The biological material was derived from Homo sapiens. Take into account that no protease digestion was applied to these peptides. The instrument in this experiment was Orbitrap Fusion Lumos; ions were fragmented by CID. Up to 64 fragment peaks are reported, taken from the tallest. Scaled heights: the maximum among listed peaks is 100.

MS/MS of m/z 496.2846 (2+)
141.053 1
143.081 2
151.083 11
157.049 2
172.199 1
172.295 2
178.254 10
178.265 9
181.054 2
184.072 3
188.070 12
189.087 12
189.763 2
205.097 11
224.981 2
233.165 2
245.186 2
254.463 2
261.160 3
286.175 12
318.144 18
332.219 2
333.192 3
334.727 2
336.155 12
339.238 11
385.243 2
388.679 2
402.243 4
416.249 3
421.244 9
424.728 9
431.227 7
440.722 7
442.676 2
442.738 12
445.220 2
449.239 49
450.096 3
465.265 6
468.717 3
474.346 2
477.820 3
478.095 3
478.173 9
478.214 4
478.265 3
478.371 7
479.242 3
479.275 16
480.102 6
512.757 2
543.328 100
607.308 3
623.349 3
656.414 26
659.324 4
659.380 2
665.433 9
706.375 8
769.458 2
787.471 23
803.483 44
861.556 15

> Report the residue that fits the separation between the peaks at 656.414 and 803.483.
Difference 147.069, in line with phenylalanine (F) (residue mass 147.068).

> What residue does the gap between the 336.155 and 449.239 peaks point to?
It works out to 113.084, which fits leucine or isoleucine (L/I) (residue mass 113.084).

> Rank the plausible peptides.
1) STFLPLKW (firm, 99%)

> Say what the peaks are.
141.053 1 none
143.081 2 none
151.083 11 none
157.049 2 none
172.199 1 none
172.295 2 none
178.254 10 none
178.265 9 none
181.054 2 none
184.072 3 none
188.070 12 none
189.087 12 b2+
189.763 2 none
205.097 11 y1+
224.981 2 none
233.165 2 internal FL-CO
245.186 2 none
254.463 2 none
261.160 3 internal FL
286.175 12 none
318.144 18 b3-H2O+
332.219 2 none
333.192 3 y2+
334.727 2 none
336.155 12 b3+
339.238 11 internal PLK
385.243 2 none
388.679 2 none
402.243 4 y6++
416.249 3 none
421.244 9 a4+
424.728 9 none
431.227 7 b4-H2O+
440.722 7 none
442.676 2 none
442.738 12 none
445.220 2 none
449.239 49 b4+
450.096 3 none
465.265 6 none
468.717 3 none
474.346 2 none
477.820 3 none
478.095 3 none
478.173 9 none
478.214 4 none
478.265 3 none
478.371 7 none
479.242 3 none
479.275 16 none
480.102 6 none
512.757 2 none
543.328 100 y4+
607.308 3 none
623.349 3 none
656.414 26 y5+
659.324 4 none
659.380 2 b6+
665.433 9 none
706.375 8 none
769.458 2 b7-H2O+
787.471 23 b7+
803.483 44 y6+
861.556 15 none

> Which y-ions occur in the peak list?
y1, y2, y4, y5 and y6.

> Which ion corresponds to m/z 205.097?
The peak at m/z 205.097 comes from y1+, that is, the last residue (W), charge 1+.